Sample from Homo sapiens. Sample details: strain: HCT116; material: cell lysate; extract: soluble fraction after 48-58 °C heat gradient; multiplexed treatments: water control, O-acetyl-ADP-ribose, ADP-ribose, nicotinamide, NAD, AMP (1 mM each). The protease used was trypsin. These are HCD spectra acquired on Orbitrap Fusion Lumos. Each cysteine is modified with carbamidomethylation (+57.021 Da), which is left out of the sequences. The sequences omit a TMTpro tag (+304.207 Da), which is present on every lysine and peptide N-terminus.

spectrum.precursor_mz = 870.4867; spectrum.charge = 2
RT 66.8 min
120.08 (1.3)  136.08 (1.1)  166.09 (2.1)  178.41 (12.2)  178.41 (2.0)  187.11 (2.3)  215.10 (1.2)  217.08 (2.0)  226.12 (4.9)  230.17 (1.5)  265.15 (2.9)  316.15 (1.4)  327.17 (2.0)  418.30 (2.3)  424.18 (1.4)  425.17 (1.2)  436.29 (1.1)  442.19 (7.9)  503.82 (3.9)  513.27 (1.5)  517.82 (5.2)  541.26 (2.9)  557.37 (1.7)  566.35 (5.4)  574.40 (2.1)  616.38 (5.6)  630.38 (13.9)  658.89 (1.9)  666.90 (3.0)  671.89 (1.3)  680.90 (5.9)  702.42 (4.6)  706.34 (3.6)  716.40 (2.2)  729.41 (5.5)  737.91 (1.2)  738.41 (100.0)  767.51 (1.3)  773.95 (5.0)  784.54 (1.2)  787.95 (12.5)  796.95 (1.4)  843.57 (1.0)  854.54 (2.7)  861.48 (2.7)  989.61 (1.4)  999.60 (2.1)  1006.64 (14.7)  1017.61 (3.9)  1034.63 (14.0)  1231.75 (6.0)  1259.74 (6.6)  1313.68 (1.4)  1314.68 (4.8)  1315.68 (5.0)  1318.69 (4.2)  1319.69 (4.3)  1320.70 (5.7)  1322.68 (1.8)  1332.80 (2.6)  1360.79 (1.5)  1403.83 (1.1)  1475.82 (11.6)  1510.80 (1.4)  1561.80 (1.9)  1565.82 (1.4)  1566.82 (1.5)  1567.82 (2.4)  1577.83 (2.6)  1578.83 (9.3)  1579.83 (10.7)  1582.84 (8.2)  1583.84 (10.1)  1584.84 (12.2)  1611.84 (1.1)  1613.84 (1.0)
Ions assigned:
166.09 y1
265.15 y2
706.34 y6
1322.68 y11
418.30 b1
574.40 b2
784.54 b4
1034.63 b6
517.82 b6++
566.35 b7++
1259.74 b8
630.38 b8++
1360.79 b9
680.90 b9++
1475.82 b10
738.41 b10++
787.95 b11++
557.37 b2-NH3
767.51 b4-NH3
854.54 b5-NH3
1017.61 b6-NH3
671.89 b9-H2O++
729.41 b10-H2O++
1006.64 a6
1231.75 a8
1332.80 a9
861.48 prec-H2O++
187.11 internal DV-CO
215.10 internal DV
217.08 internal TD
226.12 internal PQ
316.15 internal TDV
327.17 internal PQT
442.19 internal PQTD
541.26 internal PQTDV
120.08 F immonium
136.08 Y immonium
Assignment: LRPLSYPQTDVF (confident, 99%)
Elemental formula: C75[13C]7H127N17[15N]2O22
Precursor error: +0.6 ppm
Intensity explained: 64%
Bond coverage: 9 of 11
Termini: one end was not made by the enzyme
Order not shown by the fragments: P3-L4, S5-Y6